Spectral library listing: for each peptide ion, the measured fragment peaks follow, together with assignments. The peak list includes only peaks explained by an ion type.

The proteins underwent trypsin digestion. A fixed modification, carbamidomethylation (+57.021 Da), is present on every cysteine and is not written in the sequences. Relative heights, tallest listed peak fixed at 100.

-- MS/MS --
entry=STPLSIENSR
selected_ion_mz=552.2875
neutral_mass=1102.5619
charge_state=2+
|m/z|Rel. Int. %|label|
|-----|-----|-----|
|86.097|5|immonium L/I|
|161.092|15|a2|
|173.128|2|internal-LS-CO|
|175.119|2|y1|
|183.149|88|internal-PL-CO|
|189.087|13|b2|
|201.123|2|internal-LS|
|211.144|30|internal-PL|
|268.129|7|b3-H2O|
|280.165|6|internal-PLS-H2O|
|298.177|12|internal-PLS|
|359.166|2|y3-NH3|
|376.193|8|y3|
|381.212|1|b4-H2O|
|411.262|2|internal-PLSI|
|449.243|15|y8-H2O 2+|
|458.248|61|y8 2+|
|505.237|20|y4|
|618.320|18|y5|
|705.352|100|y6|
|818.437|20|y7|
|915.488|10|y8|
Posterior probability: 99%

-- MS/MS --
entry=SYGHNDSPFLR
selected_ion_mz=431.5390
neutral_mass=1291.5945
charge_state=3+
|m/z|Rel. Int. %|label|
|-----|-----|-----|
|110.072|27|immonium H|
|120.081|15|immonium F|
|136.076|41|immonium Y|
|167.093|15|internal-GH-CO|
|175.119|28|y1|
|195.088|37|internal-GH|
|223.108|100|a2|
|252.109|3|internal-HN|
|261.158|3|internal-FL|
|266.665|19|y4 2+|
|271.177|3|y2-NH3|
|288.203|19|y2|
|309.130|5|internal-GHN|
|337.628|3|b6 2+|
|424.156|13|internal-GHND|
|435.272|34|y3|
|493.245|7|y8 2+|
|513.244|5|y9-NH3 2+|
|515.300|8|y4-NH3|
|521.757|12|y9 2+|
|532.324|69|y4|
|602.331|21|y5-NH3|
|619.358|17|y5|
|674.253|6|b6|
|734.389|8|y6|
|743.271|5|b7-H2O|
|848.427|22|y7|
Posterior probability: 99%

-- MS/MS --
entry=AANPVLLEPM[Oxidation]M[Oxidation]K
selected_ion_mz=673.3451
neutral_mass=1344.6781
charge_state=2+
|m/z|Rel. Int. %|label|
|-----|-----|-----|
|115.086|13|a2|
|129.103|10|y1-H2O|
|143.081|13|b2|
|147.112|8|y1|
|169.133|60|internal-PV-CO|
|197.128|46|internal-PV|
|212.103|11|internal-NP|
|257.123|32|b3|
|294.147|9|y2|
|310.211|13|internal-PVL|
|311.170|31|internal-NPV|
|354.177|9|b4|
|423.296|6|internal-PVLL|
|436.217|24|b5-NH3|
|453.244|10|b5|
|474.238|48|y4-CH4SO|
|520.228|6|y4-H2O|
|538.235|100|y4|
|566.329|10|b6|
|667.275|39|y5|
|716.367|19|y6-CH4SO|
|780.362|58|y6|
|829.445|37|y7-CH4SO|
|893.441|57|y7|
|1025.560|23|y9-CH4SO|
|1089.564|34|y9|
Posterior probability: 99%

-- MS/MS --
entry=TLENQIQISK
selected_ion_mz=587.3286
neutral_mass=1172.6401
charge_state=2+
|m/z|Rel. Int. %|label|
|-----|-----|-----|
|84.045|8|immonium E-H2O|
|84.081|8|immonium K-NH3|
|86.097|17|immonium L/I|
|87.056|2|immonium N|
|101.072|7|immonium Q|
|102.055|1|immonium E|
|129.102|11|y1-H2O|
|130.087|6|y1-NH3|
|147.113|8|y1|
|187.144|100|a2|
|197.129|2|b2-H2O|
|215.139|24|b2|
|234.145|18|y2|
|242.149|1|internal-QI|
|243.110|4|internal-NQ|
|243.134|6|internal-LE|
|344.181|2|b3|
|347.229|8|y3|
|354.141|5|internal-ENQ-H2O|
|356.193|2|internal-NQI|
|372.152|2|internal-ENQ|
|475.286|12|y4|
|699.399|2|y6-NH3|
|716.426|4|y6|
|830.475|14|y7|
|941.506|2|y8-H2O|
|942.495|2|y8-NH3|
|959.517|17|y8|
Posterior probability: 99%

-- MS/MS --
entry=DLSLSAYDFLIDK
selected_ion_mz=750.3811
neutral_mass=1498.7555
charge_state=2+
|m/z|Rel. Int. %|label|
|-----|-----|-----|
|86.094|22|immonium L/I|
|316.150|31|b3|
|429.232|9|b4|
|488.301|16|y4|
|587.300|11|b6|
|635.388|9|y5|
|913.478|24|y7|
|984.501|37|y8|
|1071.539|100|y9|
|1184.637|17|y10|
|1271.643|24|y11|
Posterior probability: 99%

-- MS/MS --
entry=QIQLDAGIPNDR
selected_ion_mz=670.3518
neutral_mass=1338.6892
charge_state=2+
|m/z|Rel. Int. %|label|
|-----|-----|-----|
|101.071|18|a1|
|129.066|11|internal-AG|
|175.119|26|y1|
|212.103|1|internal-PN|
|214.155|53|a2|
|224.139|17|b2-H2O|
|225.123|12|b2-NH3|
|242.150|24|b2|
|290.147|2|y2|
|325.185|4|internal-IPN|
|327.130|1|internal-PND|
|352.198|21|b3-H2O|
|353.181|55|b3-NH3|
|357.177|12|internal-QLD|
|370.208|16|b3|
|428.215|3|internal-QLDA|
|465.282|5|b4-H2O|
|466.267|8|b4-NH3|
|483.293|2|b4|
|484.216|10|y4-NH3|
|501.242|100|y4|
|540.774|5|y10-H2O 2+|
|580.309|9|b5-H2O|
|581.296|12|b5-NH3|
|598.318|3|b5|
|614.324|10|y5|
|651.347|3|b6-H2O|
|652.332|7|b6-NH3|
|661.346|27|precursor-H2O 2+|
|708.366|3|b7-H2O|
|709.356|5|b7-NH3|
|726.383|4|b7|
|742.385|52|y7|
|821.449|4|b8-H2O|
|857.412|51|y8|
|970.497|34|y9|
|1080.547|4|y10-H2O|
|1081.535|9|y10-NH3|
|1098.554|32|y10|
Posterior probability: 99%